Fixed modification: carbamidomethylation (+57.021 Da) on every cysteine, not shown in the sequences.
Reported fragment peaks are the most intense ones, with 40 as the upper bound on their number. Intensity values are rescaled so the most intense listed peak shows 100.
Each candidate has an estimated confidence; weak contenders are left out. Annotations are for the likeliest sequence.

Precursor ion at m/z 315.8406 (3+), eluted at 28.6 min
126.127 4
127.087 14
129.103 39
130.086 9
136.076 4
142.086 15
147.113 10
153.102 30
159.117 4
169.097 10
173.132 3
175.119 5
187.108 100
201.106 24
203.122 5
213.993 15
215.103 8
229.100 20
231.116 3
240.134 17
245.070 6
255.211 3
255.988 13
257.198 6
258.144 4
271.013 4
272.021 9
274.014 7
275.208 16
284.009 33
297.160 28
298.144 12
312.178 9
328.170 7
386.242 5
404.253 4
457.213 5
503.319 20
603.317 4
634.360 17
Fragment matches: 187.108: a2 | 129.103: y1-18 | 503.319: y4 | 634.360: y5 | 275.208: y2 | 147.113: y1 | 130.086: y1-17 | 215.103: b2 | 328.170: int. VPM | 257.198: y2-18 | 386.242: y3-18 | 457.213: int. PMVE | 404.253: y3
Sequences that fit:
* DVPMVEKK (high)
Modified residues: none | Monoisotopic mass: 944.5001 Da | Explained intensity: 45% | Protein's organism: Homo sapiens | Neutral mass: 944.500 Da

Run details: Source species: Homo sapiens. The digestion used trypsin. Fragmentation type: HCD.